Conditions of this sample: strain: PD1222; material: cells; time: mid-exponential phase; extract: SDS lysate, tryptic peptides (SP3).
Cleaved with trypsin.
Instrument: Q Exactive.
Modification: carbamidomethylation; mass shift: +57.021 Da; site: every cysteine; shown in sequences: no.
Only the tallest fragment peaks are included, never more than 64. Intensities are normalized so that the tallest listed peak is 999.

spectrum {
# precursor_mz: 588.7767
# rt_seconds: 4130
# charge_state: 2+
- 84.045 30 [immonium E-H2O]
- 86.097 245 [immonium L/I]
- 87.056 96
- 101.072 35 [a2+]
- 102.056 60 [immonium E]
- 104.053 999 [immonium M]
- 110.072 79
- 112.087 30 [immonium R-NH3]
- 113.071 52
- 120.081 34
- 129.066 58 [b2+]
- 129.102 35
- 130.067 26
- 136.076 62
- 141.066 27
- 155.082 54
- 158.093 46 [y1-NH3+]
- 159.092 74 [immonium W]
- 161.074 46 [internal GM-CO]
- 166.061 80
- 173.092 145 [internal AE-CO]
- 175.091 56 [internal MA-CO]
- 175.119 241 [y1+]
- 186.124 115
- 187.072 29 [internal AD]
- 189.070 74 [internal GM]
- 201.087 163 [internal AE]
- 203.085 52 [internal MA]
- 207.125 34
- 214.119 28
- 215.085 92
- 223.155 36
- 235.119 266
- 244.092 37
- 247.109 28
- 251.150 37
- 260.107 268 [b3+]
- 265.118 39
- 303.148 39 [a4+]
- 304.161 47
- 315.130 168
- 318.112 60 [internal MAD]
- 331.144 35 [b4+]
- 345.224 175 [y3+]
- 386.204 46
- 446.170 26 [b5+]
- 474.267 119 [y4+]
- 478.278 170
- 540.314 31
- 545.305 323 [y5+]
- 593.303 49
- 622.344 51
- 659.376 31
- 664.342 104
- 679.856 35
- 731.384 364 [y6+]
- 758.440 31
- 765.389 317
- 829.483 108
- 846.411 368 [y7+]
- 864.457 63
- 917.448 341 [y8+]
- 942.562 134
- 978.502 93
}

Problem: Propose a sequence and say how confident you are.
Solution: AGMADWAEGLR, 99%

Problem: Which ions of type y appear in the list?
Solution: y1, y3, y4, y5, y6, y7 and y8.

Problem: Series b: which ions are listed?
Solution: b2, b3, b4 and b5.

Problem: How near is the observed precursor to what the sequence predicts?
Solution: The expected m/z is 588.7769, making the error -0.4 ppm.

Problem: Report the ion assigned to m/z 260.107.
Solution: m/z 260.107 is identified as b3+, representing the first 3 residues (AGM), charge 1+.